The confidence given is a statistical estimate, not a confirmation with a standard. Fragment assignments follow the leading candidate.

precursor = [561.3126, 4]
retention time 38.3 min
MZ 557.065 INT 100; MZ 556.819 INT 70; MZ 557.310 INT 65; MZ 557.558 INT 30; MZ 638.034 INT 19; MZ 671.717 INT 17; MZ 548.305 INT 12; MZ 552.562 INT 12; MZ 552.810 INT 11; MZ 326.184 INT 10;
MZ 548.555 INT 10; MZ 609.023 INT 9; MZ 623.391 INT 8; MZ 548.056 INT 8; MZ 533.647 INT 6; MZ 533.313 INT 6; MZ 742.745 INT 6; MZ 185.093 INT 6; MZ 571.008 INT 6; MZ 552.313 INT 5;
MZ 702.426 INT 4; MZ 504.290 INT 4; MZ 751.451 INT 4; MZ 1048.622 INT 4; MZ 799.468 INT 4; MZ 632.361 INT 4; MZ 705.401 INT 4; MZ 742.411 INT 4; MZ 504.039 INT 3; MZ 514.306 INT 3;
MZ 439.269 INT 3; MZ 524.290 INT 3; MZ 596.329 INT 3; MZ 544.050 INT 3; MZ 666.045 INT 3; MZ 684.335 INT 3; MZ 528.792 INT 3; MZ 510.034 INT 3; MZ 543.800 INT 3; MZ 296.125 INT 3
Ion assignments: [(185.093, "int. PS"), (326.184, "y3"), (439.269, "y4"), (504.039, "y19⁴⁺"), (504.290, "y19⁴⁺+i"), (514.306, "y14³⁺"), (533.313, "y15³⁺"), (533.647, "y15³⁺+i"), (556.819, "parent-H2O⁴⁺"), (557.065, "parent-NH3⁴⁺"), (571.008, "y16³⁺"), (609.023, "y17³⁺"), (623.391, "y6"), (638.034, "y18³⁺"), (671.717, "y19³⁺"), (684.335, "b7-H2O"), (702.426, "y13²⁺"), (705.401, "y20³⁺"), (751.451, "y7"), (799.468, "y15²⁺"), (1048.622, "y10")]
First choice: QTTSNLGHLNKPSIQALIHGL
Chance of being right: 0.99
Close rivals: n/a
Molecular formula: C98H164N30O30 | Monoisotopic mass: 2241.2230 Da | Matched intensity: 61% | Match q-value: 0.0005 | Taxon: Homo sapiens | Precursor neutral mass: 2241.221 Da

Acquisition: Species sampled: Homo sapiens. In situ photo-crosslinking (SDA, UV) of HCT116 cells with a tagged proteasome subunit, followed by pull-down and crosslinking mass spectrometry to map proteasome interactions. These runs are size-exclusion fractions of enriched crosslinked peptides from the 26S proteasome, measured with a BoxCar method. Recorded for this sample: treatment: in situ SDA crosslinking with UV; fraction: SEC fraction 7. The digestion used trypsin. Acquisition instrument: Orbitrap Eclipse.